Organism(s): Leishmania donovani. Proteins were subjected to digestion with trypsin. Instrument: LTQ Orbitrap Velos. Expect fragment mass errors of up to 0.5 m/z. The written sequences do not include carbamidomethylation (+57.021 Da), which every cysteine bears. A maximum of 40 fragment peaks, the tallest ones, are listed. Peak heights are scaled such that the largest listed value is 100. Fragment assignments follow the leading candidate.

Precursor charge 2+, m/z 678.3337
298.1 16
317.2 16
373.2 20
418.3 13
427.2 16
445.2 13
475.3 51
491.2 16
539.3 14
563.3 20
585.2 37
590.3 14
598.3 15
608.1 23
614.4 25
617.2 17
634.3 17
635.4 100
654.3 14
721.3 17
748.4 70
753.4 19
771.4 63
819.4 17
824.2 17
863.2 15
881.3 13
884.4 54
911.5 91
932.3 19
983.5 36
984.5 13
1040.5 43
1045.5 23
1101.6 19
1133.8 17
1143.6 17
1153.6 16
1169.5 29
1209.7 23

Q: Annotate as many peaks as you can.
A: 635.4: y6, 911.5: y8, 748.4: y7, 475.3: y5, 1040.5: y9, 585.2: y10^2, 1169.5: y10, 1209.7: b11, 721.3: b6, 298.1: b3-18, 427.2: b4-18, 317.2: y3, 590.3: b5-18, 445.2: b4, 881.3: b7, 418.3: y4

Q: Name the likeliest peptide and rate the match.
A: VSEEYLCGTGLK [high]

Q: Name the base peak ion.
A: At m/z 635.4 the ion is y6, which denotes the last 6 residues (CGTGLK), charge 1+.